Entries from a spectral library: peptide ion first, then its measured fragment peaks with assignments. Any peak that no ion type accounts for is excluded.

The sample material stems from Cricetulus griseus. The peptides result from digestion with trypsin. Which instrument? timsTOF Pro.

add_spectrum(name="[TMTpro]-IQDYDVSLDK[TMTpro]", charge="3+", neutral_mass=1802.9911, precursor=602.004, mz_values=[136.077, 275.160, 305.214, 390.306, 418.297, 451.319, 518.357, 546.359, 566.343, 644.357, 661.381, 679.427, 766.460, 824.448, 921.455, 939.474], intensity_values=[100, 11, 6, 7, 29, 19, 3, 15, 41, 10, 57, 11, 25, 6, 3, 51], annotation=["imm Y", "y(2)-NH3^2", "intact tag", "a(1)", "b(1)", "y(1)", "a(2)", "b(2)", "y(2)", "b(3)-NH3", "b(3)", "y(3)", "y(4)", "b(4)", "b(5)-H2O", "b(5)"])
P(correct): 99%

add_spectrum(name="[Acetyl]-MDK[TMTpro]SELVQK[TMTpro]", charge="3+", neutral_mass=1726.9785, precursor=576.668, mz_values=[104.054, 146.065, 174.060, 289.085, 305.214, 451.320, 562.351, 579.376, 617.355, 635.364, 649.382, 678.443, 693.388, 721.386, 764.411, 780.424, 790.407, 791.531, 808.414, 909.468, 937.461, 1022.552, 1050.546], intensity_values=[55, 100, 30, 4, 19, 44, 43, 57, 65, 21, 7, 32, 20, 53, 20, 9, 40, 16, 30, 21, 62, 9, 5], annotation=["imm M", "a(1)", "b(1)", "b(2)", "intact tag", "y(1)", "y(2)-NH3", "y(2)", "int. DK[TMTpro]S-H2O", "int. DK[TMTpro]S", "int. K[TMTpro]SE", "y(3)", "a(3)", "b(3)", "int. DK[TMTpro]SE", "a(4)", "b(4)-H2O", "y(4)", "b(4)", "a(5)", "b(5)", "a(6)", "b(6)"])
P(correct): 99%